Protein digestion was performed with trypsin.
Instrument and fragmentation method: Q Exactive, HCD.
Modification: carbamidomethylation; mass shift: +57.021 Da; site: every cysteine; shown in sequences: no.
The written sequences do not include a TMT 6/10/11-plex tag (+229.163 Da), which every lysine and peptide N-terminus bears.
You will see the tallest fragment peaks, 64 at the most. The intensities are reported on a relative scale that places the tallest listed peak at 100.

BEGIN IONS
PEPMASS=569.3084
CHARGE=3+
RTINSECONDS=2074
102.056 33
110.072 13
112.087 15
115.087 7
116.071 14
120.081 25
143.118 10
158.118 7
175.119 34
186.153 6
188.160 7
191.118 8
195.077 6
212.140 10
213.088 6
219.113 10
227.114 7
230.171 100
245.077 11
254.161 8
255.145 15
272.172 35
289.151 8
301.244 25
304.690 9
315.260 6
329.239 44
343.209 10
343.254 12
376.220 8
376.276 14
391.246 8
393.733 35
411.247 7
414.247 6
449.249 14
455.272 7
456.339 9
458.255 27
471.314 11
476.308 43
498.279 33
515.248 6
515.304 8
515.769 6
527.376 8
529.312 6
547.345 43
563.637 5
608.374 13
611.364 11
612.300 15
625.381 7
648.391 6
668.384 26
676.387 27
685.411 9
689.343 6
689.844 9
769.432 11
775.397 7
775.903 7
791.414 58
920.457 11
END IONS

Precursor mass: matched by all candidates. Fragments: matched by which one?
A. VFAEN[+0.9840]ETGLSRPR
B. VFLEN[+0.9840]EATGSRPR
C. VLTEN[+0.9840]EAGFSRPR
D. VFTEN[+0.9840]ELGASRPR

Option: A; peptide: VFAEN[+0.9840]ETGLSRPR.

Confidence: confident
Ions assigned:
102.06  Imm-E
112.09  Imm-R-NH3
120.08  Imm-F
175.12  y1
191.12  internal-FA-CO
219.11  internal-FA
230.17  tag ion
245.08  internal-EN[+0.9840]
254.16  y2-H2O
255.15  y2-NH3
272.17  y2
301.24  a1
329.24  b1
343.21  y6 2+
393.73  y7 2+
411.25  y3-NH3
414.25  internal-GLSR
449.25  y8-H2O 2+
458.26  y8 2+
476.31  b2
498.28  y4-NH3
515.30  y4
515.77  y9 2+
547.35  b3
563.64  prec-NH3 3+
611.36  y5-NH3
648.39  a4
668.38  y6-NH3
676.39  b4
685.41  y6
689.34  y12 2+
689.84  y12 2+ M+1
769.43  y7-NH3
791.41  b5
920.46  b6